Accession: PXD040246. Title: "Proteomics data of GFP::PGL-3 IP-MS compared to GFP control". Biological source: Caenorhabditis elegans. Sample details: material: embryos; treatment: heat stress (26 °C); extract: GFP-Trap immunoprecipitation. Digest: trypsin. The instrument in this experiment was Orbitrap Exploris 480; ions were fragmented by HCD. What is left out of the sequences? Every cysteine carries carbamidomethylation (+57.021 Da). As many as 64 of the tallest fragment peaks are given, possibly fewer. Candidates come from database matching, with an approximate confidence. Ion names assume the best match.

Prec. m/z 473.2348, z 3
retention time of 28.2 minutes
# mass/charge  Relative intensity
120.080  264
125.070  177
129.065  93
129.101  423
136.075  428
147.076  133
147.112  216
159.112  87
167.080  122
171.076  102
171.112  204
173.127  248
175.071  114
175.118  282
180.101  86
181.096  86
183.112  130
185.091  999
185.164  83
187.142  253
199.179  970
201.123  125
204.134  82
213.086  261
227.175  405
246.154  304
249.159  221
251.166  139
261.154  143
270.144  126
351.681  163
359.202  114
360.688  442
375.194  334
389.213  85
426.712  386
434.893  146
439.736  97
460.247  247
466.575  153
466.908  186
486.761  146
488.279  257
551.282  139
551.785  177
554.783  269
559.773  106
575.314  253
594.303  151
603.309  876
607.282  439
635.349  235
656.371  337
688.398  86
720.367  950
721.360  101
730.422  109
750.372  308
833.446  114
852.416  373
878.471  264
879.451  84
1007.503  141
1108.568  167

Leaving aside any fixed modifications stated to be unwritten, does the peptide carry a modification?
None to report.

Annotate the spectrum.
175.118	y1 +R
246.154	y2 +A
375.194	y3 +E
488.279	y4 +I
635.349	y5 +F
750.372	y6 +D
878.471	y7 +K
439.736	y7++
1007.503	y8 +E
1108.568	y9 +T
554.783	y9++
603.309	y10++ +P
434.893	y11+++ +P
213.086	b2 +DP
594.303	y10-H2O++
185.091	a2
120.080	immonium F

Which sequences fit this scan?
1. DPPTEKDFIEAR (99%)